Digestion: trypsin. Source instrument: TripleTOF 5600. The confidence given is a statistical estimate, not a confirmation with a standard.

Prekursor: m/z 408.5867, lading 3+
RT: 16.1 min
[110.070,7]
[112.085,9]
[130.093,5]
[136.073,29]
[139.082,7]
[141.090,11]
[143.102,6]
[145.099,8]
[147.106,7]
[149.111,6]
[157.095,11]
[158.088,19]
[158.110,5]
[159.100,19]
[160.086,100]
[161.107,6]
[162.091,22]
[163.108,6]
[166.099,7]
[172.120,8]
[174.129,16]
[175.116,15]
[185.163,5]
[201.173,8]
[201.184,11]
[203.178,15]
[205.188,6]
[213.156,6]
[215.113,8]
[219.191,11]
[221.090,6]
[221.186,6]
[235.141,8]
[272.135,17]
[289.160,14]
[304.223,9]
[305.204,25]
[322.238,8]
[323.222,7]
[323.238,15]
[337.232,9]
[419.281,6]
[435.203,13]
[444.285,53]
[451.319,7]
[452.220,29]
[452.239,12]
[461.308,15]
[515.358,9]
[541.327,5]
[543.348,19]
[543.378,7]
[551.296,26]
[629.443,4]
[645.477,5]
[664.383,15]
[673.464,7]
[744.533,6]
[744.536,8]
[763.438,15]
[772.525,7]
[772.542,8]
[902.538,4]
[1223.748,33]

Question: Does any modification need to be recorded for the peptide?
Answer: Yes. To report: an iTRAQ 8-plex tag on the N-terminus.

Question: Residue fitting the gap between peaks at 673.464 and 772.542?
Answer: The residue mass of valine (V) is 99.068, which matches the gap of 99.078.

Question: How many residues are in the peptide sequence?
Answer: 8 residues long.

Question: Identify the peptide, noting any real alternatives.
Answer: (itraq8)-RVLVYGGR
Certainty: 99%
Competing matches: none

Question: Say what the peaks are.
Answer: 1223.748 is parent, 136.073 is Y immonium, 452.220 is y4, 551.296 is y5, 158.088 is y1-NH3, 543.348 is b2-NH3, 272.135 is y3-NH3, 763.438 is y7, 175.116 is y1, 461.308 is b1, 664.383 is y6, 289.160 is y3, 435.203 is y4-NH3, 337.232 is b3 2+, 112.085 is R-NH3 immonium, 772.542 is b4, 215.113 is y2-NH3, 673.464 is b3, 744.533 is a4, 645.477 is a3

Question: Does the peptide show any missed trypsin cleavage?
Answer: The chain stayed uncut after R1, which makes 1.

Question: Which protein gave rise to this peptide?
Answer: Dihydropteridine reductase (Qdpr, Q8BVI4), residues 9 to 16.